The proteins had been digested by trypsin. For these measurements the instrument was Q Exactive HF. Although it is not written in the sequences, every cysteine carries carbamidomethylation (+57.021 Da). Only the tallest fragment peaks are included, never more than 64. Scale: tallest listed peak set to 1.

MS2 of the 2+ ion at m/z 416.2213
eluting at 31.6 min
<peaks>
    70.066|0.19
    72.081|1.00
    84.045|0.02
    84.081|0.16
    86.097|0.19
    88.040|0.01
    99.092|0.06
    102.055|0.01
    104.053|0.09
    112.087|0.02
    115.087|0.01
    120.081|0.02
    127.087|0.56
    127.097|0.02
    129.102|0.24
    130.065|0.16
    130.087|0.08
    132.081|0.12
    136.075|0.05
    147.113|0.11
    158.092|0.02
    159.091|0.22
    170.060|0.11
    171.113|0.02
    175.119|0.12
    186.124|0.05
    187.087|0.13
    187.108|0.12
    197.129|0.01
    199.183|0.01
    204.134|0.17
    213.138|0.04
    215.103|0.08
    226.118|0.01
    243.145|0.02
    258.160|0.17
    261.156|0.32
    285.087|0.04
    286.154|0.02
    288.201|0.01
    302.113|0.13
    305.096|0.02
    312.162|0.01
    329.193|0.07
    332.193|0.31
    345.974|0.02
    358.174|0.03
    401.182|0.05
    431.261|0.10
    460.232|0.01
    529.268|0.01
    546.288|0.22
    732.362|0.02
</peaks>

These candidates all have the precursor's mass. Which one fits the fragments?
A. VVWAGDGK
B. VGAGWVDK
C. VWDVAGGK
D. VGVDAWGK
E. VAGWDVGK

Candidate C.

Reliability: near certain, 99%
Assignments: y1 (147.113), y2 (204.134), y3 (261.156), y4 (332.193), y5 (431.261), y6 (546.288), y7 (732.362), b2 (286.154), b3 (401.182), y1-H2O (129.102), y1-NH3 (130.087), y2-H2O (186.124), y2-NH3 (187.108), y3-H2O (243.145), y7-NH3(2+) (358.174), a2 (258.160), internal VA (171.113), internal DV (215.103), internal WD (302.113), V immonium (72.081), K-NH3 immonium (84.081), D immonium (88.040), W immonium (159.091)